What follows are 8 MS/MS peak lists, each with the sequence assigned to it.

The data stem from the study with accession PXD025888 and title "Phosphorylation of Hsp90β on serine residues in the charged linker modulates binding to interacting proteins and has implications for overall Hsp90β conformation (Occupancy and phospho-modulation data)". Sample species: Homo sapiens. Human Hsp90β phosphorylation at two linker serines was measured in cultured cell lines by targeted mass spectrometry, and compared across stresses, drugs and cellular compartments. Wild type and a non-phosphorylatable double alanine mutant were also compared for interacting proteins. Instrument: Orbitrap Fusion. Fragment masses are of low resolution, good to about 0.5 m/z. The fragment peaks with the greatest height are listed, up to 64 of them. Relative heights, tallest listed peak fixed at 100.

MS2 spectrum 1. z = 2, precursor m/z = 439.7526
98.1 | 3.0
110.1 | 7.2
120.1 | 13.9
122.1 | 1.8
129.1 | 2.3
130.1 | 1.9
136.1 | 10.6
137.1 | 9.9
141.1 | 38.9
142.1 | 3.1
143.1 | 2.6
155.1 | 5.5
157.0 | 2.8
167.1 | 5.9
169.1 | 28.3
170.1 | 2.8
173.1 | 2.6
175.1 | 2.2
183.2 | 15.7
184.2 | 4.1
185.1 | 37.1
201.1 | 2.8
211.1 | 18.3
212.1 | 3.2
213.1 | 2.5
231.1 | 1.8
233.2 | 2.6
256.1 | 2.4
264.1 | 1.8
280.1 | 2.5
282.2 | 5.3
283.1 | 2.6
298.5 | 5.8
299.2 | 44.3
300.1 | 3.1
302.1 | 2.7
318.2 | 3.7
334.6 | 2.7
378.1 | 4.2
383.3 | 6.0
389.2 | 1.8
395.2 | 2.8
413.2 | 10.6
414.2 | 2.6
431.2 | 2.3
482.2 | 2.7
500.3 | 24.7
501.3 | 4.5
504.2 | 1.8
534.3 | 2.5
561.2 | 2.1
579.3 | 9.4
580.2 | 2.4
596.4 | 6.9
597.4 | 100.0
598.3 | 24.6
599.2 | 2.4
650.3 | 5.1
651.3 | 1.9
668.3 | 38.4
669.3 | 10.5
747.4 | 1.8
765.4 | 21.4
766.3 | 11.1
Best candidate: LPAPSIDR(+10.01), 99%
Elemental formula: C32[13C]6H65N7[15N]4O12 | Bonds covered: 7 of 7 | Precursor neutral mass: 877.491 Da
Ions assigned: 185.1 is y1, 300.1 is y2, 413.2 is y3, 500.3 is y4, 597.4 is y5, 299.2 is y5++, 668.3 is y6, 765.4 is y7, 211.1 is b2, 579.3 is b6, 167.1 is y1-H2O, 395.2 is y3-H2O, 482.2 is y4-H2O, 650.3 is y6-H2O, 747.4 is y7-H2O, 183.2 is a2, 414.2 is y3 isotope, 501.3 is y4 isotope, 598.3 is y5 isotope, 669.3 is y6 isotope, 766.3 is y7 isotope

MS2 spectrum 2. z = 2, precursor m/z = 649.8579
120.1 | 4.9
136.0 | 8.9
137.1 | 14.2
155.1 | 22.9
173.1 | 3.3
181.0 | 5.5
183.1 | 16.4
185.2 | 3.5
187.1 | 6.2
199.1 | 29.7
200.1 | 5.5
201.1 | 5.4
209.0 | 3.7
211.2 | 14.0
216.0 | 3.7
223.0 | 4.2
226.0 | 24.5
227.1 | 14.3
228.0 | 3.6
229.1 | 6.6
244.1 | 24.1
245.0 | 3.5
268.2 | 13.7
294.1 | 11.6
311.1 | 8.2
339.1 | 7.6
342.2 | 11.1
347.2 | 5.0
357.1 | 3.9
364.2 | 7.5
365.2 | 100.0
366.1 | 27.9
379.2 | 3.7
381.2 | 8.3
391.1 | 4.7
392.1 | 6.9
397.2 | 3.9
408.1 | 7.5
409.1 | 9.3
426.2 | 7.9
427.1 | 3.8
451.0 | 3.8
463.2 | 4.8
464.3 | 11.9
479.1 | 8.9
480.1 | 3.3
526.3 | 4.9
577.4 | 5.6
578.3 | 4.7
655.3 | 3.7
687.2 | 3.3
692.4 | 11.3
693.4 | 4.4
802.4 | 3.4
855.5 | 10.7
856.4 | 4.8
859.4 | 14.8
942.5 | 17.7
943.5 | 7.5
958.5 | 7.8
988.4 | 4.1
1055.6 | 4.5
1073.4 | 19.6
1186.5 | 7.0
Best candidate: ENLSYDLVPLK(+8.01), 99%
Elemental formula: C53[13C]6H95N11[15N]2O19 | Bonds covered: 9 of 10 | Precursor neutral mass: 1297.701 Da
Ions assigned: 155.1 is y1, 268.2 is y2, 365.2 is y3, 464.3 is y4, 577.4 is y5, 692.4 is y6, 855.5 is y7, 942.5 is y8, 1055.6 is y9, 244.1 is b2, 357.1 is b3, 137.1 is y1-H2O, 347.2 is y3-H2O, 226.0 is b2-H2O, 339.1 is b3-H2O, 426.2 is b4-H2O, 216.0 is a2, 136.0 is imm Y, 366.1 is y3 isotope, 693.4 is y6 isotope, 856.4 is y7 isotope, 943.5 is y8 isotope

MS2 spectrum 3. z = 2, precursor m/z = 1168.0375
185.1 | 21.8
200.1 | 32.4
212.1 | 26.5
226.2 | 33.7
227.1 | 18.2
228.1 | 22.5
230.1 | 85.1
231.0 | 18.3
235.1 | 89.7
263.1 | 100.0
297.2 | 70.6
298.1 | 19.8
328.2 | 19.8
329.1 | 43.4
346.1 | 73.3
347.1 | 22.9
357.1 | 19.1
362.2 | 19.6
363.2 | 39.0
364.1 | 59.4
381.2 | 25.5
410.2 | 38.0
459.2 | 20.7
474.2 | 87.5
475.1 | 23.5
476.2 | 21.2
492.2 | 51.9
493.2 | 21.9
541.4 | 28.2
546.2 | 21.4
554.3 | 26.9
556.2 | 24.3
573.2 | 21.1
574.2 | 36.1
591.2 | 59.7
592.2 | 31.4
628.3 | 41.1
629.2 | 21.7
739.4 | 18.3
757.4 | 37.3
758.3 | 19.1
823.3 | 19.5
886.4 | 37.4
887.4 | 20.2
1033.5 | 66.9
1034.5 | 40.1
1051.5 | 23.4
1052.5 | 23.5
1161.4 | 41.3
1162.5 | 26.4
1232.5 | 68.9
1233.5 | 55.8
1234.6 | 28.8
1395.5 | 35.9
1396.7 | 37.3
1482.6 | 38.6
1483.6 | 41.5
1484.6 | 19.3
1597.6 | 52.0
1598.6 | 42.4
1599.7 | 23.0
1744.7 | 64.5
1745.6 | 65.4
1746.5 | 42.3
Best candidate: DFTQVFDSYAQFEESMIAAK(+8.01), 99%
Elemental formula: C99[13C]6H151N21[15N]2O35S | Bonds covered: 17 of 19 | Precursor neutral mass: 2334.060 Da
Ions assigned: 226.2 is y2, 297.2 is y3, 410.2 is y4, 541.4 is y5, 628.3 is y6, 757.4 is y7, 886.4 is y8, 1033.5 is y9, 1161.4 is y10, 1232.5 is y11, 1395.5 is y12, 1482.6 is y13, 1597.6 is y14, 1744.7 is y15, 263.1 is b2, 364.1 is b3, 492.2 is b4, 591.2 is b5, 739.4 is y7-H2O, 346.1 is b3-H2O, 474.2 is b4-H2O, 573.2 is b5-H2O, 574.2 is b5-NH3, 235.1 is a2, 493.2 is b4 isotope, 629.2 is y6 isotope, 758.3 is y7 isotope, 887.4 is y8 isotope, 1034.5 is y9 isotope, 1162.5 is y10 isotope, 1233.5 is y11 isotope, 1396.7 is y12 isotope, 1483.6 is y13 isotope, 1598.6 is y14 isotope, 1745.6 is y15 isotope

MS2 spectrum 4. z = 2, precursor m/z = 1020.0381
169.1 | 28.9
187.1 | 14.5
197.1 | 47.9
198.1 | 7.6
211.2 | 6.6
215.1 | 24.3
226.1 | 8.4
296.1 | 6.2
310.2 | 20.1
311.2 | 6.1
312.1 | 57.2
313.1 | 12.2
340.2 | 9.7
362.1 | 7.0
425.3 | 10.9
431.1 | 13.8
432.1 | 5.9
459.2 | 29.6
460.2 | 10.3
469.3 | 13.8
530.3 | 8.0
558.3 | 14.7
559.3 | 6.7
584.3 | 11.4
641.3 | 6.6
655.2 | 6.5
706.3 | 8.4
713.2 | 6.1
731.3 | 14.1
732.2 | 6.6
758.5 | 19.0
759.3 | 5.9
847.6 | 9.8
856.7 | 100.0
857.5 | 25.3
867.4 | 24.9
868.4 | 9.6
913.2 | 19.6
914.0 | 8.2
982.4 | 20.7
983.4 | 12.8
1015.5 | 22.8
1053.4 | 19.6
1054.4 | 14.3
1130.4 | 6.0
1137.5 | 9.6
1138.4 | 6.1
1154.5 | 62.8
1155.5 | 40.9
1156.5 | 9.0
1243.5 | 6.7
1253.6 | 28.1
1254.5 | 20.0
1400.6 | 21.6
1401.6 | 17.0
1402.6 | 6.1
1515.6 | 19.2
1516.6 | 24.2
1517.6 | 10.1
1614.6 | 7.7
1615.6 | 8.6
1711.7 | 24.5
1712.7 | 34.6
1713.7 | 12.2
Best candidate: ITLPVDFVTADK(+8.01)FDENAK(+8.01), 99%
Elemental formula: C80[13C]12H143N17[15N]4O30 | Bonds covered: 14 of 17 | Precursor neutral mass: 2038.062 Da
Ions assigned: 226.1 is y2, 340.2 is y3, 469.3 is y4, 584.3 is y5, 731.3 is y6, 982.4 is y8, 1053.4 is y9, 1154.5 is y10, 1253.6 is y11, 1400.6 is y12, 1515.6 is y13, 1614.6 is y14, 1711.7 is y15, 856.7 is y15++, 913.2 is y16++, 215.1 is b2, 425.3 is b4, 713.2 is y6-H2O, 1137.5 is y10-NH3, 197.1 is b2-H2O, 310.2 is b3-H2O, 187.1 is a2, 758.5 is y13++ or a7, 867.4 is y7 or b8-H2O, 732.2 is y6 isotope, 983.4 is y8 isotope, 1054.4 is y9 isotope, 1138.4 is y10-NH3 isotope, 1155.5 is y10 isotope, 1254.5 is y11 isotope, 1401.6 is y12 isotope, 1615.6 is y14 isotope

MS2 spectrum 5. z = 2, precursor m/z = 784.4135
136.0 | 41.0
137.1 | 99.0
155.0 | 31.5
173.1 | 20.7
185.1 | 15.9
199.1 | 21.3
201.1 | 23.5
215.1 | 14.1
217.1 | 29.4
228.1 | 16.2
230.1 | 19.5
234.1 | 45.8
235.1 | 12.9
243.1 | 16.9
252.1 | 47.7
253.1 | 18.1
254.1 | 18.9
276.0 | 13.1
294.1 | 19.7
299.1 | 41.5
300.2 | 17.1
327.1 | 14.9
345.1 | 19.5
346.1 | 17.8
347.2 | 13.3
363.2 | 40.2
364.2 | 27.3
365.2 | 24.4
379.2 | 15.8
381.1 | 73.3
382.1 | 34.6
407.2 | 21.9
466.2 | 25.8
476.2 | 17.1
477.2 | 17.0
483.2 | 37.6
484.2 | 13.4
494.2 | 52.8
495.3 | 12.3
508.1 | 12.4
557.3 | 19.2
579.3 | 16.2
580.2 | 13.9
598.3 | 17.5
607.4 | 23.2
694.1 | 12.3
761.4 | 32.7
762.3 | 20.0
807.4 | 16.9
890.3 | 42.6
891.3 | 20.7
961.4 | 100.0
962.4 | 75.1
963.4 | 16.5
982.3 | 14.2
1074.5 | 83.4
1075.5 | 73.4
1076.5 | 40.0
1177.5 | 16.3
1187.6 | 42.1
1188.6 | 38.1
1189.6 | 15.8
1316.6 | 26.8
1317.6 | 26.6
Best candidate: DK(+8.01)EIIAEYDTQVK(+8.01), 99%
Elemental formula: C56[13C]12H110N12[15N]4O25 | Bonds covered: 10 of 12 | Precursor neutral mass: 1566.812 Da
Ions assigned: 155.0 is y1, 254.1 is y2, 483.2 is y4, 598.3 is y5, 761.4 is y6, 890.3 is y7, 961.4 is y8, 1074.5 is y9, 1187.6 is y10, 1316.6 is y11, 252.1 is b2, 381.1 is b3, 494.2 is b4, 607.4 is b5, 807.4 is b7, 137.1 is y1-H2O, 234.1 is b2-H2O, 363.2 is b3-H2O, 476.2 is b4-H2O, 579.3 is a5, 466.2 is a4 or y4-NH3, 136.0 is imm Y, 484.2 is y4 isotope, 495.3 is b4 isotope, 762.3 is y6 isotope, 891.3 is y7 isotope, 962.4 is y8 isotope, 1188.6 is y10 isotope, 1317.6 is y11 isotope

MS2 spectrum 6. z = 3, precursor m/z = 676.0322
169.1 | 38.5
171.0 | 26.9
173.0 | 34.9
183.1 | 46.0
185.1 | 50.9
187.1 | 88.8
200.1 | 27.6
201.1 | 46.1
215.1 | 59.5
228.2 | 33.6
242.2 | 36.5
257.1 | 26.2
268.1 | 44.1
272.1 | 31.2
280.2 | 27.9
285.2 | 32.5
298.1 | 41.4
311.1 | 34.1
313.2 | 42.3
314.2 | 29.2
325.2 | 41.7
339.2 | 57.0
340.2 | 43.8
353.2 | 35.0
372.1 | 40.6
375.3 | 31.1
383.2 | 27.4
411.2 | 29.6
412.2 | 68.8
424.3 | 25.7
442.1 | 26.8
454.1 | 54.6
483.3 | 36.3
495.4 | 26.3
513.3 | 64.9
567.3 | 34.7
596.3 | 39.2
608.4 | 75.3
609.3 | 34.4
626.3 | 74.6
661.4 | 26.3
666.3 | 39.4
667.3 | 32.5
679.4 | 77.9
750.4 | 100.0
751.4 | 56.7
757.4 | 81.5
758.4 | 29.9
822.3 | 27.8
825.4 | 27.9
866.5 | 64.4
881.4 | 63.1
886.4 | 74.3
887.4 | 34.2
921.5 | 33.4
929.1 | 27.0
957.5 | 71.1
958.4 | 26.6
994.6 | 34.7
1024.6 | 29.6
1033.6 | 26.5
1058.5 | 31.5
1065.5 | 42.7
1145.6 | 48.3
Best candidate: APVAIGVAAMSTAEMLTSGLK(+8.01), 99%
Elemental formula: C81[13C]6H152N20[15N]2O28S2 | Bonds covered: 14 of 20 | Precursor neutral mass: 2025.075 Da
Ions assigned: 325.2 is y3, 412.2 is y4, 513.3 is y5, 257.1 is y5++, 626.3 is y6, 757.4 is y7, 886.4 is y8, 957.5 is y9, 1058.5 is y10, 1145.6 is y11, 169.1 is b2, 339.2 is b4, 608.4 is b7, 679.4 is b8, 750.4 is b9, 881.4 is b10, 661.4 is b8-H2O, 424.3 is a5, 268.1 is y2 or b3, 609.3 is b7 isotope, 751.4 is b9 isotope, 758.4 is y7 isotope, 887.4 is y8 isotope, 958.4 is y9 isotope

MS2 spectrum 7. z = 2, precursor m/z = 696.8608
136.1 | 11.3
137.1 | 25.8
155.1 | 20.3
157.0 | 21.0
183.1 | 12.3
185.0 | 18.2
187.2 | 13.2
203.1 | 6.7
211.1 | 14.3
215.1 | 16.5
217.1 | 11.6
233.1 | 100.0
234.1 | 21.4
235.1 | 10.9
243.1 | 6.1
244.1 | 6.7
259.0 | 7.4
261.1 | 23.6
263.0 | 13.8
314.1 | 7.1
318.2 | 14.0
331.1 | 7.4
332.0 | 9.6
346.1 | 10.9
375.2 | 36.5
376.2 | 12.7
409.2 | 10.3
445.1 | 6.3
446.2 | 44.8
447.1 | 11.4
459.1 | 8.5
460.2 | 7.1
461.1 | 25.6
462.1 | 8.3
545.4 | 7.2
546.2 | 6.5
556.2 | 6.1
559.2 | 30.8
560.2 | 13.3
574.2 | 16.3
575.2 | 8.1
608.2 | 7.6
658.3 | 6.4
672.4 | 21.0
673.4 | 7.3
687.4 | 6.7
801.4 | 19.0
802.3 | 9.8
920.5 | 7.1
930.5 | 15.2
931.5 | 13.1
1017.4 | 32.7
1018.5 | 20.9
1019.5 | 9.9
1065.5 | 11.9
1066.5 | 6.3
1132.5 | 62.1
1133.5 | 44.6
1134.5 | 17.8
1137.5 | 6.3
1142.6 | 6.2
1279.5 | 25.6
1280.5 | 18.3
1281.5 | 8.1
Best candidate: IFDSEEILAGYK(+8.01), 99%
Elemental formula: C58[13C]6H97N11[15N]2O21 | Bonds covered: 11 of 11 | Precursor neutral mass: 1391.707 Da
Ions assigned: 155.1 is y1, 318.2 is y2, 375.2 is y3, 446.2 is y4, 559.2 is y5, 672.4 is y6, 801.4 is y7, 930.5 is y8, 1017.4 is y9, 1132.5 is y10, 1279.5 is y11, 261.1 is b2, 137.1 is y1-H2O, 243.1 is b2-H2O, 244.1 is b2-NH3, 445.1 is b4-H2O, 574.2 is b5-H2O, 233.1 is a2, 136.1 is imm Y, 447.1 is y4 isotope, 560.2 is y5 isotope, 575.2 is b5-H2O isotope, 673.4 is y6 isotope, 802.3 is y7 isotope, 1133.5 is y10 isotope, 1280.5 is y11 isotope

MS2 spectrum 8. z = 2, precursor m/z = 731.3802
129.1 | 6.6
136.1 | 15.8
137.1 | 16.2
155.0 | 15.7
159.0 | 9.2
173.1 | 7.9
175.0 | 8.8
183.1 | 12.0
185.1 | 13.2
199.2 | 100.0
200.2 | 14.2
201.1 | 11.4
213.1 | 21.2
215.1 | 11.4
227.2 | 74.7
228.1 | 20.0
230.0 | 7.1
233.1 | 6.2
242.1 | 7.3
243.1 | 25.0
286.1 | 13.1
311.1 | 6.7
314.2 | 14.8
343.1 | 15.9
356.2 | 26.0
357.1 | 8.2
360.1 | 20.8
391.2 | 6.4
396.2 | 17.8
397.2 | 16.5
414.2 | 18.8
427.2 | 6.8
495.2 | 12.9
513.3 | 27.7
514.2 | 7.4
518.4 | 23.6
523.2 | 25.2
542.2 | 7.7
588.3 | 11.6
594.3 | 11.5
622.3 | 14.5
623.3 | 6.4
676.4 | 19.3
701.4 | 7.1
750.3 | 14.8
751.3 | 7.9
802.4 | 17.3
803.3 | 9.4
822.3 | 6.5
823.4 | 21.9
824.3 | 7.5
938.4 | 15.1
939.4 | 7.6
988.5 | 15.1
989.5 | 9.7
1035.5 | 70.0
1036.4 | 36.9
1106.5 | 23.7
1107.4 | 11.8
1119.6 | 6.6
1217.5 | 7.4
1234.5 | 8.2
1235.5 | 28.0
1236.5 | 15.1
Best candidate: ILEAPDFYVQMK(+8.01), 99%
Elemental formula: C62[13C]6H104N12[15N]2O19S | Bonds covered: 10 of 11 | Precursor neutral mass: 1460.746 Da
Ions assigned: 155.0 is y1, 286.1 is y2, 414.2 is y3, 513.3 is y4, 676.4 is y5, 823.4 is y6, 938.4 is y7, 1035.5 is y8, 518.4 is y8++, 1106.5 is y9, 1235.5 is y10, 227.2 is b2, 356.2 is b3, 427.2 is b4, 137.1 is y1-H2O, 396.2 is y3-H2O, 495.2 is y4-H2O, 1217.5 is y10-H2O, 199.2 is a2, 136.1 is imm Y, 357.1 is b3 isotope, 514.2 is y4 isotope, 824.3 is y6 isotope, 939.4 is y7 isotope, 1036.4 is y8 isotope, 1107.4 is y9 isotope, 1236.5 is y10 isotope